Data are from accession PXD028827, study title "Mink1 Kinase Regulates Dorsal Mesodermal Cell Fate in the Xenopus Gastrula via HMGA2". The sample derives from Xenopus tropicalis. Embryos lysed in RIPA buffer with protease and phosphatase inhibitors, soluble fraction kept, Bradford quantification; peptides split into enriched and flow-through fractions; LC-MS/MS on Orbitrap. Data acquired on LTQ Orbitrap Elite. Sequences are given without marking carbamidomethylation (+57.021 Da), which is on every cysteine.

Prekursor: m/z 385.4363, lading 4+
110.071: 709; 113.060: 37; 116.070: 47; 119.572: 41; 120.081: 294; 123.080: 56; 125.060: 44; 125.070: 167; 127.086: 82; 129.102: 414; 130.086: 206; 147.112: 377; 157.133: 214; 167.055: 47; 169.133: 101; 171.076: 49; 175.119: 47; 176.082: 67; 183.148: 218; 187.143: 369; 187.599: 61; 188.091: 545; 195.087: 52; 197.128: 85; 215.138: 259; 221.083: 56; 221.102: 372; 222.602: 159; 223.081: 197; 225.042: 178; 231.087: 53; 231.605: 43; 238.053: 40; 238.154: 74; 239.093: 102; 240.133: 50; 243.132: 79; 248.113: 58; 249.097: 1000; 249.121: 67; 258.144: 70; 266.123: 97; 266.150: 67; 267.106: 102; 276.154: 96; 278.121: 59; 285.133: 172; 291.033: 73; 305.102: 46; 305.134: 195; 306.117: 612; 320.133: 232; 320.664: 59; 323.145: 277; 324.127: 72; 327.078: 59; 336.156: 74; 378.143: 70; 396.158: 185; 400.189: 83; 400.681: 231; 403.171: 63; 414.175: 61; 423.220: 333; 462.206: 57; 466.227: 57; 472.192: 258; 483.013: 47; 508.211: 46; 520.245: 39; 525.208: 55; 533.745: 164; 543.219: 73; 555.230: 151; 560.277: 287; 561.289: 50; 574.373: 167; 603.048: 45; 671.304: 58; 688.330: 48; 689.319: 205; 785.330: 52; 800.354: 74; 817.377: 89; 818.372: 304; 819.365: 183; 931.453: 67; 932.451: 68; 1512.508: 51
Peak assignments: 147.112 [y1] | 276.154 [y2] | 423.220 [y3] | 560.277 [y4] | 689.319 [y5] | 818.372 [y6] | 931.453 [y7] | 466.227 [y7++] | 266.123 [b2] | 323.145 [b3] | 129.102 [y1-H2O] | 130.086 [y1-NH3] | 258.144 [y2-H2O] | 671.304 [y5-H2O] | 336.156 [y5-H2O++] | 800.354 [y6-H2O] | 400.681 [y6-H2O++] | 248.113 [b2-H2O] | 249.097 [b2-NH3] | 305.134 [b3-H2O] | 306.117 [b3-NH3] | 403.171 [b4-NH3] | 187.143 [int(TL-CO)] | 195.087 [int(HG)] | 197.128 [int(TL-H2O)] | 215.138 [int(TL)] | 243.132 [int(LE)] | 267.106 [int(Q(+0.98)H)] | 285.133 [int(HF)] | 414.175 [int(Q(+0.98)HF)] | 543.219 [int(EQ(+0.98)HF)] | 110.071 [imm. H] | 120.081 [imm. F] | 561.289 [y4 iso1] | 819.365 [y6 iso1] | 932.451 [y7 iso1]
Likeliest peptide: QHGPSTLEQ(+0.98)HFEK
Confidence: firm, 99%
Molecular formula: C67H99N19O23 | Error: -0.0 ppm | Bonds covered: 9 of 12